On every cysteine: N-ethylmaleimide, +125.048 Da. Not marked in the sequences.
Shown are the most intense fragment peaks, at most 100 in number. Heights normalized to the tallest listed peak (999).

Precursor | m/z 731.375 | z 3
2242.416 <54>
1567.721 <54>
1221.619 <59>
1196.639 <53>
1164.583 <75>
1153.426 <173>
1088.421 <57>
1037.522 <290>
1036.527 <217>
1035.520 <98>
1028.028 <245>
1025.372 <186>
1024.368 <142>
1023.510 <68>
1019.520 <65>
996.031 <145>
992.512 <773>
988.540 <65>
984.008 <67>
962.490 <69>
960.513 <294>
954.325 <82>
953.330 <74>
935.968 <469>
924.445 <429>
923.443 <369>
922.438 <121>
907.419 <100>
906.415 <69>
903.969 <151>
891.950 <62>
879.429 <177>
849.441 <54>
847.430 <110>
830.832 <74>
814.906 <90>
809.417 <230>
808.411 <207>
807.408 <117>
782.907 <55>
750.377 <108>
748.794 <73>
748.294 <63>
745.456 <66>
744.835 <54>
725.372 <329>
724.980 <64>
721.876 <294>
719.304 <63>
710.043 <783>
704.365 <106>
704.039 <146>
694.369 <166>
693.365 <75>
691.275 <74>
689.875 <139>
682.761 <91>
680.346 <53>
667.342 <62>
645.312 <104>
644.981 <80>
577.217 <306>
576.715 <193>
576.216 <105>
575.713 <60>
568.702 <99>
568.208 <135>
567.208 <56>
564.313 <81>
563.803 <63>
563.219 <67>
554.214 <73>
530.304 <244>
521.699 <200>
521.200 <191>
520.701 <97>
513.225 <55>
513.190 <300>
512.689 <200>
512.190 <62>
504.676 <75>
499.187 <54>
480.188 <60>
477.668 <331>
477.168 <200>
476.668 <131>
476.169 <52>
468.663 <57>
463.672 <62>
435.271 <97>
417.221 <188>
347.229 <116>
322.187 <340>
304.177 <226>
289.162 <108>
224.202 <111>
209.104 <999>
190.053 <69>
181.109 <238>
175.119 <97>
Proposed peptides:
1. HALLEADVM(ox)AHQDRIESIK, 0.99
Modified residues: oxidation on M9 | Calculated mass: 2191.1056 Da | Share of listed intensity explained: 45% | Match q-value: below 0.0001 | Species: Drosophila melanogaster | Neutral mass: 2191.103 Da | Order not fixed by the main ion series: A6-D7, A10-H11, Q12-D13, R14-E16, S17-I18
Assignments: a(2) at 181.109, b(2) at 209.104, b(3)-18 at 304.177, b(3) at 322.187, y(3) at 347.229, b(4) at 435.271, b(5) at 564.313, y(12)-64(2+) at 689.875, precursor-64(3+) at 710.043, y(12)(2+) at 721.876, precursor-18(3+) at 725.372, y(6) at 745.456, b(7) at 750.377, y(14)-64(2+) at 782.907, y(14)(2+) at 814.906, y(15)-64(2+) at 847.430, b(8) at 849.441, y(15)(2+) at 879.429, y(16)-64(2+) at 903.969, b(16)(2+) at 923.443, y(16)(2+) at 935.968, y(17)-64(2+) at 960.513, y(8) at 988.540, y(17)(2+) at 992.512, y(18)-64(2+) at 996.031, y(18)-17(2+) at 1019.520, b(18)(2+) at 1023.510, y(18)(2+) at 1028.028, y(10) at 1196.639

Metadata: Organism of origin: Drosophila melanogaster. Recorded for this sample: strain: S2R+; material: cells; genotype: control knockdown (lacZ dsRNA). The protease used was trypsin. Fragmentation: HCD; instrument: Q Exactive Plus.